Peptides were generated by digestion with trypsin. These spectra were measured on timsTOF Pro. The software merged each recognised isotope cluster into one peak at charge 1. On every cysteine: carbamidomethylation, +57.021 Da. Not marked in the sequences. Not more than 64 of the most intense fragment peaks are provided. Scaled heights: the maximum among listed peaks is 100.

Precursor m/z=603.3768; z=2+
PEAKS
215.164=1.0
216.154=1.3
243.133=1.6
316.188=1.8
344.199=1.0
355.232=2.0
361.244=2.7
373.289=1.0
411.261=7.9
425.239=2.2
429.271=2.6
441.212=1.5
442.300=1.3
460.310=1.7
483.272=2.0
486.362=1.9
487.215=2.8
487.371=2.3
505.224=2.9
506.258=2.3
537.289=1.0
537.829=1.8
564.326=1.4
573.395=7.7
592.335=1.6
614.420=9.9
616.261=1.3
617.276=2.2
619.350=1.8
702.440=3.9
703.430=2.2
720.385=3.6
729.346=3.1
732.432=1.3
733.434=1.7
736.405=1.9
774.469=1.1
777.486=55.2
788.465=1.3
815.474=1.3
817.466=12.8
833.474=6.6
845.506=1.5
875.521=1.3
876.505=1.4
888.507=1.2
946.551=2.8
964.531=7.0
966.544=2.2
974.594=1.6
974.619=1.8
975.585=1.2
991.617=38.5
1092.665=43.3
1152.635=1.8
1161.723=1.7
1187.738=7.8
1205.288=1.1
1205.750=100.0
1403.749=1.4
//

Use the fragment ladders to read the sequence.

Precursor m/z 603.3768, charge 2+, neutral mass 1204.739 Da.

y series from the C-terminal end, starting value H2O + H+ (19.018):
y? 486.362: +467.344 = a gap (residues unknown)
y? 614.420: +128.058 = Q
y? 777.486: +163.066 = Y
y? 991.617: +214.131 = perhaps L/I + T (order unknown)
y? 1092.665: +101.048 = T
End of the y ladder to MH+: 113.08 = L/I

Stepping through the b ions from the N-terminus, beginning from a proton (1.007):
b? 429.271: +428.264 = a gap (residues unknown)
b? 592.335: +163.064 = Y
b? 720.385: +128.050 = Q
b? 833.474: +113.089 = L/I
b? 946.551: +113.077 = L/I
Between the last b ion and the whole peptide (MH+ - H2O): 241.18 = perhaps K + L/I (order unknown)

Putting the steps together: LT<214.131>YQLL<241.18>. This is not a full sequence. Any L could be I.

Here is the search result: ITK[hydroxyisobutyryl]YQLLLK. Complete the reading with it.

The gap of 214.131 is K[hydroxyisobutyryl], calculated 214.132.
The gap of 241.18 is LK, calculated 241.179.
Whole peptide: calculated 1204.743 Da, measured 1204.739.

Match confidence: fairly confident, 90%
Annotated peaks:
| m/z | ion |
|---|---|
| 316.188 | internal TK[hydroxyisobutyryl] |
| 355.232 | internal QLL |
| 411.261 | b3-18 |
| 429.271 | b3 |
| 486.362 | y4 |
| 506.258 | internal K[hydroxyisobutyryl]YQ |
| 537.829 | y8-18^2 |
| 592.335 | b4 |
| 614.420 | y5 |
| 720.385 | b5 |
| 777.486 | y6 |
| 815.474 | b6-18 |
| 833.474 | b6 |
| 946.551 | b7 |
| 974.594 | y7-17 |
| 991.617 | y7 |
| 1092.665 | y8 |
| 1205.750 | prec |